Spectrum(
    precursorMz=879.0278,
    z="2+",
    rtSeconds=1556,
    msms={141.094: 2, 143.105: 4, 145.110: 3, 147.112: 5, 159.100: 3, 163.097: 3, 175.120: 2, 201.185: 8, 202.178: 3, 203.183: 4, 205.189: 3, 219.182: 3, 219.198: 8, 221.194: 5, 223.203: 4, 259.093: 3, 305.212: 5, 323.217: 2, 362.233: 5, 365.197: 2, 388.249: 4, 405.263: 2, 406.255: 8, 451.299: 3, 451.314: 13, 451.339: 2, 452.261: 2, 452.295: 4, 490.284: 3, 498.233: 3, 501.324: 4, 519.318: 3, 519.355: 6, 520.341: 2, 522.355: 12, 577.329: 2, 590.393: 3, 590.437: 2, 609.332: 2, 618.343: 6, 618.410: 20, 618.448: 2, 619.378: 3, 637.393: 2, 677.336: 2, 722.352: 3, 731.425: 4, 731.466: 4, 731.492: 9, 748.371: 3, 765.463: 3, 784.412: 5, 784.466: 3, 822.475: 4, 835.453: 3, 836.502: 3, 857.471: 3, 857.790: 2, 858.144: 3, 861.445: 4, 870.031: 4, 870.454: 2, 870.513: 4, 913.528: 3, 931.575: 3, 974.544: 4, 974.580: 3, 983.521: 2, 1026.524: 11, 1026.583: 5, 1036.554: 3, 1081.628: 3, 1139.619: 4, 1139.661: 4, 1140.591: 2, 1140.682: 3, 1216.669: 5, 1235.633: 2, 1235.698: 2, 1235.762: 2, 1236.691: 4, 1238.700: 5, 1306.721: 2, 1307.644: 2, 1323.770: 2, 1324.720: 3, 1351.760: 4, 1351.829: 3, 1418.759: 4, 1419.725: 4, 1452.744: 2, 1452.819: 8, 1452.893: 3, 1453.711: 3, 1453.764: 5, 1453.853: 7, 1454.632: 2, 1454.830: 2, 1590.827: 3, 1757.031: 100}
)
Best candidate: [iTRAQ8plex]-TLVIFGGQDAK[iTRAQ8plex] [near certain, 99%]
Mods: an iTRAQ 8-plex tag on the N-terminus and an iTRAQ 8-plex tag on K11 | Elemental formula: C66[13C]14H133N19[15N]2O22 | Mass error: +3.8 ppm | Intensity explained: 43% | Precursor neutral mass: 1756.041 Da | Order not shown by the fragments: F5-G6, G7-Q8
Peak identities: 451.314: y1, 522.355: y2, 637.393: y3, 822.475: y5, 1139.619: y8, 1238.700: y9, 406.255: b1, 519.355: b2, 618.410: b3, 731.492: b4, 1235.698: b9, 1306.721: b10, 619.378: y3-H2O, 501.324: b2-H2O, 974.580: b7-H2O, 870.031: precursor-H2O^2, 870.513: precursor-NH3^2, 1757.031: precursor, 305.212: cleaved tag

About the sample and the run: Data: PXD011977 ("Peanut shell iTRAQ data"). Taxonomy: Arachis hypogaea. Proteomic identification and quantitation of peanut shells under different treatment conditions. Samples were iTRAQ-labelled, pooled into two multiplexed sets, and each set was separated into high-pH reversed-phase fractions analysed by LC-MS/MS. Recorded for this sample: run type: fraction series; material: shell; extract: high-pH reversed-phase peptide fraction; itraq channels: mixed treatment conditions. Digestion enzyme: trypsin. Instrument | TripleTOF 5600.